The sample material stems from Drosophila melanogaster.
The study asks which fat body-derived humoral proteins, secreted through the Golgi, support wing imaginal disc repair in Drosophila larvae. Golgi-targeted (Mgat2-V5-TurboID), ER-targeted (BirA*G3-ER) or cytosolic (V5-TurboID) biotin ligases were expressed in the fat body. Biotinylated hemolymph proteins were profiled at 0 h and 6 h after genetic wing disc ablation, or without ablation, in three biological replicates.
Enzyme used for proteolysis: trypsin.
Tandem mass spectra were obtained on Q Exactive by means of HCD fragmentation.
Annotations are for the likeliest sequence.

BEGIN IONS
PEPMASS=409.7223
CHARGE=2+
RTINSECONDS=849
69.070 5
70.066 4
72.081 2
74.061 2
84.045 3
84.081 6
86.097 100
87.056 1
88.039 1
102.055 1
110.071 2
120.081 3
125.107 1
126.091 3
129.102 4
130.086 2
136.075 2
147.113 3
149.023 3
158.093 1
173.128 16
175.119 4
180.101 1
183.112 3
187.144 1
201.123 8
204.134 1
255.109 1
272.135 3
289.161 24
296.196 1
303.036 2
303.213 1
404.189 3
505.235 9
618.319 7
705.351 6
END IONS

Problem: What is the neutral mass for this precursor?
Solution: The neutral mass is 817.430 Da, from (m/z − 1.00728) × 2.

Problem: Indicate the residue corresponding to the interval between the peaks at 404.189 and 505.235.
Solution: The peaks are 101.046 apart, matching threonine (T) with residue mass 101.048.

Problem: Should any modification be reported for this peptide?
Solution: No, there is none to report.

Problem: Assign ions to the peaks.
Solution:
175.119 y1 +R
289.161 y2 +N
404.189 y3 +D
505.235 y4 +T
618.319 y5 +L
705.351 y6 +S
201.123 b2 +IS
158.093 y1-NH3
272.135 y2-NH3
183.112 b2-H2O
296.196 b3-H2O
173.128 a2
74.061 imm T
86.097 imm L/I
87.056 imm N
88.039 imm D

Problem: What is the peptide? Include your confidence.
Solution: ISLTDNR, 99%

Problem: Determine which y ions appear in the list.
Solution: y1, y2, y3, y4, y5 and y6.